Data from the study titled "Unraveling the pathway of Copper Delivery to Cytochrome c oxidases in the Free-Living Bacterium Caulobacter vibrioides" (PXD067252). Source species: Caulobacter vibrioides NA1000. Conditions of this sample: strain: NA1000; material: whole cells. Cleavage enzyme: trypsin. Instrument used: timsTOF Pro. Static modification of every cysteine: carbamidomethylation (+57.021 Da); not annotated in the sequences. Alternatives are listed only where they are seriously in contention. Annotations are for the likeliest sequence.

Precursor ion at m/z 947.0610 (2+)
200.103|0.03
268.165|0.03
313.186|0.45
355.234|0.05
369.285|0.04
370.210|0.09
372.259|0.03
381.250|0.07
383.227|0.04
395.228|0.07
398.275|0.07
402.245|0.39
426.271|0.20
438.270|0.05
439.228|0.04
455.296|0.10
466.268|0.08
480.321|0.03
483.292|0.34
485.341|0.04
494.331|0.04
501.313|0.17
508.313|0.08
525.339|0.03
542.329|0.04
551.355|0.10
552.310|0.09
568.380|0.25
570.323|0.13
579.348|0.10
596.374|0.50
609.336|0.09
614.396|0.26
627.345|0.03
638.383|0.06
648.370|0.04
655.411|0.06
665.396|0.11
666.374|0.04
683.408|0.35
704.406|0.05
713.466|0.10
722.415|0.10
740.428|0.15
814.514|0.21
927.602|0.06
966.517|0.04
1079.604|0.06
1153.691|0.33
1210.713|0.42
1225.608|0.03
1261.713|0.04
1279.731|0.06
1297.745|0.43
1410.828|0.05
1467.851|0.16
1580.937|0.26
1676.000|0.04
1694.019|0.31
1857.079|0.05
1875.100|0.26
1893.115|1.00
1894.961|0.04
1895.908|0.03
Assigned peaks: 402.245: y4+, 501.313: y5+, 614.396: y6+, 713.466: y7+, 814.514: y8+, 927.602: y9+, 1153.691: y11+, 1210.713: y12+, 1297.745: y13+, 1410.828: y14+, 1467.851: y15+, 1580.937: y16+, 1694.019: y17+, 200.103: b2+, 313.186: b3+, 426.271: b4+, 483.292: b5+, 596.374: b6+, 683.408: b7+, 740.428: b8+, 966.517: b10+, 1079.604: b11+, 1279.731: b13+, 455.296: y9-H2O++, 1676.000: y17-H2O+, 466.268: b5-NH3+, 579.348: b6-NH3+, 665.396: b7-H2O+, 666.374: b7-NH3+, 722.415: b8-H2O+, 1261.713: b13-H2O+, 398.275: a4+, 568.380: a6+, 655.411: a7+, 1893.115: parent+, 355.234: internal-QLL
Peptide matches:
1. AQLLGLSGPELTVLVGGLR: 0.99
Modified residues: none
Error: -1.1 ppm
Matched intensity: 81%
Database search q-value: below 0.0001
Source protein: Catalase-peroxidase (katG, O31066)
Residues: 601-619
Order taken from the database: A1-Q2, P9-E10, G16-R19